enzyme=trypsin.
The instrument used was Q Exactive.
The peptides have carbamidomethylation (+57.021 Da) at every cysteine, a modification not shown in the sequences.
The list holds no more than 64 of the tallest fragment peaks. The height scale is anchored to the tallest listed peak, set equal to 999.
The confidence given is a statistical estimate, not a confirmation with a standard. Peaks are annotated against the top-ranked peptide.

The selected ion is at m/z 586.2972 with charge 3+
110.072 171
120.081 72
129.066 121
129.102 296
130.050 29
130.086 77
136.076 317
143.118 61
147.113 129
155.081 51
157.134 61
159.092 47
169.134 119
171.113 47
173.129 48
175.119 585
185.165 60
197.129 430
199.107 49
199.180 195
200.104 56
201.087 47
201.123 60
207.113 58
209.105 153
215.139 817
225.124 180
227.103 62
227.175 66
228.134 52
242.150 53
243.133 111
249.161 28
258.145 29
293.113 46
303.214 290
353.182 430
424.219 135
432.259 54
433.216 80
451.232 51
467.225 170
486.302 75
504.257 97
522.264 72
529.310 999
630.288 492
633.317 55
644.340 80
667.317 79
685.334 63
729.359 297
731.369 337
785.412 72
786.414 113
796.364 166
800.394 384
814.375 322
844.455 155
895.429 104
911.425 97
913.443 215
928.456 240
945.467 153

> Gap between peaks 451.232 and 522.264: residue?
Observed difference: 71.032. Matching residue: alanine (A). Residue mass: 71.037.

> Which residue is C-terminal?
That is arginine (R).

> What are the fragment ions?
  529.310 y4
  215.139 a2
  175.119 y1
  731.369 y6
  814.375 b7
  136.076 imm Y
  303.214 y2
  913.443 b8
  225.124 b2-H2O
  110.072 imm H
  796.364 b7-H2O
  844.455 y7
  209.105 int AH
  243.133 b2
  895.429 b8-H2O
  504.257 b5-H2O
  433.216 b4-H2O
  644.340 y5
  667.317 b6-H2O
  522.264 b5
  685.334 b6
  227.103 int PE
  201.123 int LS
  432.259 y3
  451.232 b4
  199.107 int PE-CO
  173.129 int LS-CO
  293.113 int YE
  258.145 int EK

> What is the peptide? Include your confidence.
ELAHAYEVLSDPEKR
Certainty: 0.90